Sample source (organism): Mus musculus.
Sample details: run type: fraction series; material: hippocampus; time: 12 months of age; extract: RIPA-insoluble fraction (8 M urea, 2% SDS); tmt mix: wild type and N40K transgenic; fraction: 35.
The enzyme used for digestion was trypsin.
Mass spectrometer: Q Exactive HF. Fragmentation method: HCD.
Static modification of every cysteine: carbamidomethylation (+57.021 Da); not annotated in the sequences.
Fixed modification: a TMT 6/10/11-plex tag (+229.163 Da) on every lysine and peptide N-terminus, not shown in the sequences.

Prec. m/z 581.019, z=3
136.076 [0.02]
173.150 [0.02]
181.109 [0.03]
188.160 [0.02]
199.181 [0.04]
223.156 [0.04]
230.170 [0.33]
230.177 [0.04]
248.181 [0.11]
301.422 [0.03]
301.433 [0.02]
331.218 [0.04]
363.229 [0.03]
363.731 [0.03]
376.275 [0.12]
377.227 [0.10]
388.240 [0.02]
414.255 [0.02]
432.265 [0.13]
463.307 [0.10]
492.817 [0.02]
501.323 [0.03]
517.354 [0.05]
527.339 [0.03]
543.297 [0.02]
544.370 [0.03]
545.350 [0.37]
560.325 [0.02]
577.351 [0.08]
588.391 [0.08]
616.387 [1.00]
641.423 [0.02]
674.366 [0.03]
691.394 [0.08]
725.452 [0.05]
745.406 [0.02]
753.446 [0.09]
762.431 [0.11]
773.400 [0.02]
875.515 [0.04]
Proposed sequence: TTLAHIIANNSK - secure
Mods: only the fixed ones
Chemical formula: C71[13C]8H135N19[15N]2O22
Theoretical neutral mass: 1740.0300 Da
Intensity explained: 84%
Bonds covered: 11 of 11
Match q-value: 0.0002
Protein match: ATPase WRNIP1 (Wrnip1, Q91XU0)
Precursor neutral mass: 1740.035 Da
Annotation:
  223.156 y2-H2O++
  230.170 intact tag
  331.218 b1+
  376.275 y1+
  377.227 b5++
  414.255 b2-H2O+
  432.265 b2+
  463.307 y2+
  517.354 a3+
  527.339 b3-H2O+
  545.350 b3+
  560.325 y3-NH3+
  577.351 y3+
  588.391 a4+
  616.387 b4+
  674.366 y4-NH3+
  691.394 y4+
  725.452 a5+
  745.406 y5-NH3+
  753.446 b5+
  762.431 y5+
  875.515 y6+